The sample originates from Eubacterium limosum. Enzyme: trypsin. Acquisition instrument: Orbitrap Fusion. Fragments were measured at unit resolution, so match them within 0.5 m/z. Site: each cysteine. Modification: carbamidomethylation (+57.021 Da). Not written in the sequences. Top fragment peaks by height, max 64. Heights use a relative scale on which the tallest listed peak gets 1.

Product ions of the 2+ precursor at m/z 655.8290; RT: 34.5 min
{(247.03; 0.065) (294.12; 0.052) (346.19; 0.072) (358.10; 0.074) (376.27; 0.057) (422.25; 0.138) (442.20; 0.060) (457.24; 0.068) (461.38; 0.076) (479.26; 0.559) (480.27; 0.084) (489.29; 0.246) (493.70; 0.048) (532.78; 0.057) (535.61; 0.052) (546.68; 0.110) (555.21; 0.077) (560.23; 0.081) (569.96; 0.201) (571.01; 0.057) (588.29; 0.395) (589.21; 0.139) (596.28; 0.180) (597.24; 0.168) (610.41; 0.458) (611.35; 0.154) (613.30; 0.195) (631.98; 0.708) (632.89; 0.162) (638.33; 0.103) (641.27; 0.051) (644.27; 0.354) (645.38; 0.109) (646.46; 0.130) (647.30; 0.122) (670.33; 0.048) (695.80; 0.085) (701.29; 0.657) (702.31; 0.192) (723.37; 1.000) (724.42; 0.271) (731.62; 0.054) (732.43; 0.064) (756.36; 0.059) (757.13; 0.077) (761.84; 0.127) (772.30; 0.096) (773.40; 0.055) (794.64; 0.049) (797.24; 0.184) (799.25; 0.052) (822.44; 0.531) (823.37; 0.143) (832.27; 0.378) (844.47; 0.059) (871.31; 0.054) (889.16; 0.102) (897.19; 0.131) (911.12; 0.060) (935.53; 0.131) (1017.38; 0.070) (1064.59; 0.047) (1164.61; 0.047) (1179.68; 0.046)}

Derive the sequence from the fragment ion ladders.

Since the precursor at m/z 655.8290 has charge 2+, its neutral mass is 1309.643 Da.

y series | from C-terminus | start H2O + H+ (19.018):
y2 294.12: +275.10 = a gap consistent with C(+57.02) + D, or F + K/Q, or K/Q + M(+15.99)
y? 422.25: +128.13 = a gap consistent with K/Q, or A + G
y? 479.26: +57.01 = G
y? 610.41: +131.15 = M
y? 723.37: +112.96 = L/I
y? 822.44: +99.07 = V
y? 935.53: +113.09 = L/I
y? 1064.59: +129.06 = E
y? 1179.68: +115.09 = D
The whole peptide (MH+) lies 130.97 above the last y ion, matching M

b series, N-terminal residue first, counted from a proton (1.007):
b2 247.03: +246.02 = a gap consistent with D + M, or F + V, or M(+15.99) + V
b4 489.29: +242.26 = a gap consistent with E + L/I, or K/Q + N
b5 588.29: +99.00 = V
b6 701.29: +113.00 = L/I
b7 832.27: +130.98 = M
b? 1017.38: +185.11 = a gap consistent with A + N, or G + K/Q
b? 1164.61: +147.23 = F
Between the last b ion and the whole peptide (MH+ - H2O): 128.03 = K/Q

Combined: MDELVLMG(128.13 Da)F(K/Q). These steps give only the mass of each gap. Leu and Ile weigh the same, so both are written L.

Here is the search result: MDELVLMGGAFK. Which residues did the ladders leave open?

128.13 Da is GA, whose residues add up to 128.059.
Its calculated mass is 1309.641 Da, and the precursor gives 1309.643.

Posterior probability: 0.99
Marked peaks:
294.12  y2
422.25  y4
479.26  y5
610.41  y6
723.37  y7
822.44  y8
935.53  y9
1064.59  y10
532.78  y10 2+
1179.68  y11
247.03  b2
489.29  b4
588.29  b5
701.29  b6
832.27  b7
1017.38  b10
1164.61  b11
358.10  b3-H2O
871.31  b8-H2O
560.23  a5
480.27  y5 iso1
589.21  b5 iso1
611.35  y6 iso1
702.31  b6 iso1
724.42  y7 iso1
823.37  y8 iso1